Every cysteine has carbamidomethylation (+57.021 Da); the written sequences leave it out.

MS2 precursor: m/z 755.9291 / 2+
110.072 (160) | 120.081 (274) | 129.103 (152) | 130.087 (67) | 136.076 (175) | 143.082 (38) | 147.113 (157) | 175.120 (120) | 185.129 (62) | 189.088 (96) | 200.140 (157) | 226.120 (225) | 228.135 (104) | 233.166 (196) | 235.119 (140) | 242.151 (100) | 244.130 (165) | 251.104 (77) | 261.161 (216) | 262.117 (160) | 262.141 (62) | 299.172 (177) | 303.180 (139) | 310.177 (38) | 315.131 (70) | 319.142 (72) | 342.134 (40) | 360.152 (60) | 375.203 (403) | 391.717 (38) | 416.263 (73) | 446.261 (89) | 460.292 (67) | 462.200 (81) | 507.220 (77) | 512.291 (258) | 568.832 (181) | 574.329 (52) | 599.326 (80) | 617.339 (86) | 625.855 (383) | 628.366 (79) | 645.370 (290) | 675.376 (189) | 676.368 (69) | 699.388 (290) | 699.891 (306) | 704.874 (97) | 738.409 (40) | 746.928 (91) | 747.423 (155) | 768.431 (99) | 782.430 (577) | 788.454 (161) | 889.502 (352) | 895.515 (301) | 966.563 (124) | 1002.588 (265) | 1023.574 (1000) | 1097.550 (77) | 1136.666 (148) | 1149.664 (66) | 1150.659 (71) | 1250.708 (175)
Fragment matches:
y1 +R 175.120
y3 +GA 303.180
y4 +I 416.263
y6 +TQ 645.370
y7 +H 782.430
y7++ 391.717
y8 +L 895.515
y10 +GA 1023.574
y10++ 512.291
y11 +I 1136.666
y11++ 568.832
y12 +N 1250.708
y12++ 625.855
y13++ +F 699.388
b2 +LF 261.161
b3 +N 375.203
y12-NH3++ 617.339
b6-NH3 599.326
a2 233.166
parent-H2O++ 746.928
parent-NH3++ 747.423
int AL 185.129
int NI-CO 200.140
int NI 228.135
int QI 242.151
int QIG 299.172
Imm-H 110.072
Imm-F 120.081
y13++ isotope 699.891
What it could be: {"LFNIGALHTQIGAR": "almost certain"}
Modified residues: none | Theoretical neutral mass: 1509.8416 Da | Explained intensity: 63% | Observed mass: 1509.844 Da

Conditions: Derived from Homo sapiens. Fragmentation: HCD.